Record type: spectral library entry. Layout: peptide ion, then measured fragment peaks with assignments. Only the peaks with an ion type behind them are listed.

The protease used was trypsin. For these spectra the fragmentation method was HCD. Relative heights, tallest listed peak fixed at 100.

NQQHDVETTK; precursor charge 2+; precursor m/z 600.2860
129.10	100	y1-H2O
130.09	59	y1-NH3
147.11	77	y1
226.08	54	b2-NH3
230.15	32	y2-H2O
243.11	73	b2
248.16	60	y2
349.21	60	y3
371.17	25	b3
415.20	40	y7 2+
460.23	17	y4-H2O
470.23	19	y8-H2O 2+
470.73	28	y8-NH3 2+
478.25	18	y4
481.21	21	int. HDVE
508.23	18	b4
534.25	26	y9-H2O 2+
534.76	42	y9-NH3 2+
577.32	43	y5
591.77	53	parent-NH3 2+
623.25	40	b5
692.34	47	y6
722.32	23	b6
811.39	20	y7-H2O
829.40	94	y7
851.37	17	b7
939.45	21	y8-H2O
940.44	38	y8-NH3
957.46	42	y8
Conf.: 0.99

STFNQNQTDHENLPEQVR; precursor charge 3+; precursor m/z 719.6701
161.09	26	a2
171.08	7	b2-H2O
175.12	9	y1
189.09	19	b2
243.11	9	int. NQ
262.12	13	int. FN
314.67	16	y5 2+
318.15	7	b3-H2O
402.25	12	y3
531.28	9	y4
628.34	100	y5
669.33	9	y11 2+
724.84	15	y12-NH3 2+
741.43	14	y6
790.37	18	y13 2+
845.89	22	y14-NH3 2+
855.47	25	y7
911.43	23	y15 2+
984.96	18	y16 2+
1121.56	16	y9
1236.59	13	y10
1337.65	14	y11
Conf.: 0.99

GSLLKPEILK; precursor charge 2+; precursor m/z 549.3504
129.10	100	y1-H2O
130.09	49	y1-NH3
147.11	70	y1
240.13	80	b3-H2O
258.15	41	b3
260.20	41	y2
340.19	45	int. PEI
371.23	23	b4
468.28	15	int. LKPE
581.36	13	y5-H2O
599.38	81	y5
725.42	22	b7
727.47	47	y6
838.50	30	b8
840.56	29	y7
Conf.: 0.99

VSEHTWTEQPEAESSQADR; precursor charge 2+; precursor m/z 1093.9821
175.12	20	y1
453.21	26	b4
536.25	17	b5-H2O
554.26	40	b5
722.33	13	b6-H2O
740.34	15	b6
823.39	12	b7-H2O
863.38	12	y8
927.40	13	y16-H2O 2+
936.41	18	y16 2+
970.43	18	b8
992.42	11	y9
1080.47	11	b9-H2O
1084.98	21	parent-H2O 2+
1085.48	30	parent-NH3 2+
1089.47	100	y10
1098.48	27	b9
1217.54	30	y11
1346.58	31	y12
1447.62	54	y13
1633.71	50	y14
1734.77	44	y15
Conf.: 0.99

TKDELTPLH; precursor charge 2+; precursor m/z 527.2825
110.07	35	imm. H
156.08	100	y1
212.14	5	b2-H2O
230.15	14	b2
245.08	7	int. DE
269.16	7	y2
294.15	8	b5 2+
327.17	5	b3-H2O
345.17	9	b3
366.21	48	y3
467.26	8	y4
824.42	16	y7
Conf.: 0.99